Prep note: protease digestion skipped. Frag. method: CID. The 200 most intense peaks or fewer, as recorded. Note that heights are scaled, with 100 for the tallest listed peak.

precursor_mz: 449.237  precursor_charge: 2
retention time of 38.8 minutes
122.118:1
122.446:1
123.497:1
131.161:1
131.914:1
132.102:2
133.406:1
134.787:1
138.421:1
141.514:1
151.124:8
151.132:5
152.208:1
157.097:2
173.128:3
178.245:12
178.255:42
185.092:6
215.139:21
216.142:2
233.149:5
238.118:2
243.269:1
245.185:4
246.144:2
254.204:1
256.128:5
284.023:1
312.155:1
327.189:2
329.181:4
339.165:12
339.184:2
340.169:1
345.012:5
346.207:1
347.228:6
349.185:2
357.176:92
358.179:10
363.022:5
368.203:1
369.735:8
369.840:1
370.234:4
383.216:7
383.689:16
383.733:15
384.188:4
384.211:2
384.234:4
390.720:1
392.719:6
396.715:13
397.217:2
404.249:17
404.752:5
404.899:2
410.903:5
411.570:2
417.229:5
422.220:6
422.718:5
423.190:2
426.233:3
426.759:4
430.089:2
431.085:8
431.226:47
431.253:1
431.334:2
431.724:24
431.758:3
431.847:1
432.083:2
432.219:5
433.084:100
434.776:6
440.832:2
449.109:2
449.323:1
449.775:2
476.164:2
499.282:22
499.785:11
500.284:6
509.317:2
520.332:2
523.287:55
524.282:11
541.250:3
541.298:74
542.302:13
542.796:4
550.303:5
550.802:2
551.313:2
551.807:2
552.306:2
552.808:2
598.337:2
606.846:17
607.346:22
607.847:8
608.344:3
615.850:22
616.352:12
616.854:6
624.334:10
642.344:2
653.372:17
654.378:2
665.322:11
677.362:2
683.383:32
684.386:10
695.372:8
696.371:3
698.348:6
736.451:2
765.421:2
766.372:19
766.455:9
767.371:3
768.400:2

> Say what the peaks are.
132.102 y1
157.097 a2
185.092 b2
215.139 y2-H2O
216.142 y2-H2O isotope
233.149 y2
238.118 b3-H2O
256.128 b3
329.181 y3-H2O
339.165 b4-H2O
340.169 b4-H2O isotope
357.176 b4
358.179 b4 isotope
426.233 y4-H2O
523.287 y5-H2O
541.298 y5
542.302 y5 isotope
624.334 y6-H2O
642.344 y6
665.322 b7
695.372 y7-H2O
696.371 y7-H2O isotope
766.372 b8
767.371 b8 isotope

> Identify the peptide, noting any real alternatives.
SPATPPNTL [99%]

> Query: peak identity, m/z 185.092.
The ion at m/z 185.092 is b2, corresponding to the first 2 residues (SP), charge 1+.

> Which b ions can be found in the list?
b2, b3, b4, b7 and b8.

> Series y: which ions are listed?
y1, y2, y5 and y6.